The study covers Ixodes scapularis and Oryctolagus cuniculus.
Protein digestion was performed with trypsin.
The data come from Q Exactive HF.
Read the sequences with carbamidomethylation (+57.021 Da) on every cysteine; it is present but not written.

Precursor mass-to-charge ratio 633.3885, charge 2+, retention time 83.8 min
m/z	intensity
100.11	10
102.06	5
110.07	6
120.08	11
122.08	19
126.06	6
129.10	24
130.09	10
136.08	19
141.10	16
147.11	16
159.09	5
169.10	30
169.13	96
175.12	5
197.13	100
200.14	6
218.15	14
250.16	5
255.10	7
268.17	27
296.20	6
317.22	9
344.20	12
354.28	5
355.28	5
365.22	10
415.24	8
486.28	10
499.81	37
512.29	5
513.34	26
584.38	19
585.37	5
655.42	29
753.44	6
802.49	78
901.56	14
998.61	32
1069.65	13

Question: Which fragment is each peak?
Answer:
147.11  y1
218.15  y2
317.22  y3
513.34  y5
584.38  y6
655.42  y7
802.49  y8
901.56  y9
998.61  y10
499.81  y10(2+)
1069.65  y11
197.13  b2
268.17  b3
365.22  b4
753.44  b8
129.10  y1-H2O
130.09  y1-NH3
200.14  y2-H2O
250.16  b3-H2O
169.13  a2
141.10  internal PA-CO
169.10  internal PA
296.20  internal PVV
344.20  internal PVF
415.24  internal APVF
486.28  internal PVFAA
512.29  internal PAPVF
120.08  immonium F

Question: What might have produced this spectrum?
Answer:
1. VPAPVFAAPVVAK (confidence 99%)

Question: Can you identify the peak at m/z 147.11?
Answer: m/z 147.11 corresponds to y1, i.e. the last residue (K), charge 1+.

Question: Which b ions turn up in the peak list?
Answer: b2, b3, b4 and b8.